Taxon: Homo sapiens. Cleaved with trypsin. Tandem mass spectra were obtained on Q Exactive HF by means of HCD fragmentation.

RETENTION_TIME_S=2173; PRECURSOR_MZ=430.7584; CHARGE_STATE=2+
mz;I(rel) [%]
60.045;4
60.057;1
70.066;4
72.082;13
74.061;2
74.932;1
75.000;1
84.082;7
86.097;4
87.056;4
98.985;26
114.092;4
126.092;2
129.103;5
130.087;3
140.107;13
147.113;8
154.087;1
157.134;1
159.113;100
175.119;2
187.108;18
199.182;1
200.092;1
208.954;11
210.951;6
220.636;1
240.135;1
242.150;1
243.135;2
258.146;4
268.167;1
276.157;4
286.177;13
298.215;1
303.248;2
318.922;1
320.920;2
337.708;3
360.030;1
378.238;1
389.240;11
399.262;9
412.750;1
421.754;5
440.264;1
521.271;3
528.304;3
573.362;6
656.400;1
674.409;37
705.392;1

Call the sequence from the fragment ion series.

Precursor (2+) at m/z 430.7584: neutral mass 859.502 Da.

Here is the y series, read from the C-terminus and starting from water plus a proton (19.018):
y1 147.113: +128.095 = K
y2 276.157: +129.044 = E
y3 389.240: +113.083 = L/I
y(n) 573.362: +184.122 = a gap (could be A + L/I, in either order)
y(n) 674.409: +101.047 = T
Delta mass, final y ion to intact peptide (MH+): 186.10 = a gap (could be S + V, in either order)

These steps get as far as <186.10>T<184.122>LEK, leaving the gaps open. Any L could be I.

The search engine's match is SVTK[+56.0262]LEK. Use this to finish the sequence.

- SV: calculated 186.100, observed 186.10
- K[+56.0262]: calculated 184.121, observed 184.122
The peptide's calculated mass is 859.501 Da.

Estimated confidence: 90%
Peak annotations: a1 = 60.045, immonium V = 72.082, immonium T = 74.061, immonium K-NH3 = 84.082, immonium L/I = 86.097, y1-H2O = 129.103, y1-NH3 = 130.087, y1 = 147.113, a2 = 159.113, b2 = 187.108, LE internal = 243.135, y2-H2O = 258.146, TK[+56.0262]-H2O internal = 268.167, y2 = 276.157, TK[+56.0262] internal = 286.177, K[+56.0262]L internal = 298.215, y5^2+ = 337.708, y6-H2O^2+ = 378.238, y3 = 389.240, TK[+56.0262]L internal = 399.262, parent-H2O^2+ = 421.754, TK[+56.0262]LE internal = 528.304, y4 = 573.362, y5-H2O = 656.400, y5 = 674.409